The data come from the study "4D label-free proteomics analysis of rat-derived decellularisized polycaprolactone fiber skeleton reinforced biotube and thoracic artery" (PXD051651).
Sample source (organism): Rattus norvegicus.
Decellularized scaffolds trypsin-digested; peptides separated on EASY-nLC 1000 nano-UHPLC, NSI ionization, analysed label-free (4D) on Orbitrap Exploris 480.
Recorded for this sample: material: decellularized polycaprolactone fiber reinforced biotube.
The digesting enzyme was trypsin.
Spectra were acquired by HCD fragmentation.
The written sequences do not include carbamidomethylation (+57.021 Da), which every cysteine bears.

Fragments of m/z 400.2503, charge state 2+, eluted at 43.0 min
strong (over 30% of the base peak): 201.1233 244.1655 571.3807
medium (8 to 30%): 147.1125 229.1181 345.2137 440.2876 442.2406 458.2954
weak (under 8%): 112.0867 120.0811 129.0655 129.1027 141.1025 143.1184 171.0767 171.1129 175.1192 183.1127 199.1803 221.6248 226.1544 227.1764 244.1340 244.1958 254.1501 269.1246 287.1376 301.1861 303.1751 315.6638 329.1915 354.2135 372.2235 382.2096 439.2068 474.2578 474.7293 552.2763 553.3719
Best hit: DLLLTPK
Confidence in the match: 0.50
Other contenders: DLILTPK, probability 0.50
Precursor neutral mass: 798.486 Da
Explained peaks (best match): 129.10 [y1-H2O], 147.11 [y1], 199.18 [int(LL-CO)], 201.12 [a2], 226.15 [y2-H2O], 227.18 [int(LL)], 229.12 [b2], 244.17 [y2], 345.21 [y3], 440.29 [y4-H2O], 458.30 [y4], 553.37 [y5-H2O], 571.38 [y5]